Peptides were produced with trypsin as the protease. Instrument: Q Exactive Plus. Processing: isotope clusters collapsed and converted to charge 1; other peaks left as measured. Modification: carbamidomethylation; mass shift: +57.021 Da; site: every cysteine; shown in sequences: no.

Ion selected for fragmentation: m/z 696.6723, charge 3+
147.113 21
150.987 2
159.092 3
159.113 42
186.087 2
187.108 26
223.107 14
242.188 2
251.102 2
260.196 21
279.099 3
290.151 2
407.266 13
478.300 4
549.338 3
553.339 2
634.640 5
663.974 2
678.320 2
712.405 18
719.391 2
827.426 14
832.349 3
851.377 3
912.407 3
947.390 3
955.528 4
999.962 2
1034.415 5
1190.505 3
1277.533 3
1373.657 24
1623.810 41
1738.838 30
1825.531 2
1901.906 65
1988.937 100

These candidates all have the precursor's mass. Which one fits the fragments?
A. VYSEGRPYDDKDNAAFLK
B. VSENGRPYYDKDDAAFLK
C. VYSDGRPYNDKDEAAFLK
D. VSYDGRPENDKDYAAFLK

VSYDGRPENDKDYAAFLK, choice D.

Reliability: 99%
Ion assignments: 147.113 y1, 260.196 y2, 407.266 y3, 478.300 y4, 549.338 y5, 712.405 y6, 827.426 y7, 955.528 y8, 1623.810 y14, 1738.838 y15, 1901.906 y16, 634.640 y16+++, 1988.937 y17, 187.108 b2, 678.320 b6, 242.188 y2-H2O, 159.113 a2, 223.107 int. SY-CO, 251.102 int. SY, 279.099 int. YD, 290.151 int. AAF